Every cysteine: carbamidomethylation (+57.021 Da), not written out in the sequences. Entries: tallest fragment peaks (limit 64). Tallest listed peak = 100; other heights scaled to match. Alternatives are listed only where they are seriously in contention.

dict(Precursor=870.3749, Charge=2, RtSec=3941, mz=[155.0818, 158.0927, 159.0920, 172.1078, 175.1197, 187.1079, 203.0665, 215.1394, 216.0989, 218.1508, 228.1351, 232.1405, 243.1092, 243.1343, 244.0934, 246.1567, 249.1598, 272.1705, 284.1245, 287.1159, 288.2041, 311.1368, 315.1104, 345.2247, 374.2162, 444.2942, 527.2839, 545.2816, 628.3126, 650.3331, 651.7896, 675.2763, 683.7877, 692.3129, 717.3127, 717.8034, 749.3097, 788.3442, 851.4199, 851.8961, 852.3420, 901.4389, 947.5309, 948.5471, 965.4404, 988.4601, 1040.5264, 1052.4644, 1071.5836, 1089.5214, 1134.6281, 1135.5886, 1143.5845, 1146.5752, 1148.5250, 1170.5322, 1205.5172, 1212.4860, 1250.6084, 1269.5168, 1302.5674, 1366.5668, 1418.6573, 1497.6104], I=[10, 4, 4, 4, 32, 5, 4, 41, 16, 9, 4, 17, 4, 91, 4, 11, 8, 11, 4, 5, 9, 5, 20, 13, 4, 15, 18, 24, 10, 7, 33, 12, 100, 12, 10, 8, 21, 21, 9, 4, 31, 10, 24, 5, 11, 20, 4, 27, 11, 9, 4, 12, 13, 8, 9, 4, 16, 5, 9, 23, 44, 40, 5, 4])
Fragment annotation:
175.12,y1+
246.16,y2+
374.22,y3+
545.28,y5+
692.31,y6+
852.34,y7+
965.44,y8+
1052.46,y9+
1212.49,y10+
1269.52,y11+
1366.57,y12+
683.79,y12++
1497.61,y13+
749.31,y13++
243.13,b2+
158.09,y1-NH3+
788.34,y7-CH4SO+
901.44,y8-CH4SO+
988.46,y9-CH4SO+
1205.52,y11-CH4SO+
1302.57,y12-CH4SO+
651.79,y12-CH4SO++
717.31,y13-CH4SO++
215.14,a2+
155.08,internal-PG
243.11,internal-NQ
315.11,internal-PGC
Assignment: IEMPGCSLCM(ox)GNQAR (0.99)
Mods: oxidation on M10
Precursor mass error: +5.4 ppm
Cleavages seen: 12 of 14
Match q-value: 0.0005
Order not fixed by the main ion series: I1-E2, G11-N12

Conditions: Proteolytic enzyme: trypsin. Instrument of acquisition: Q Exactive.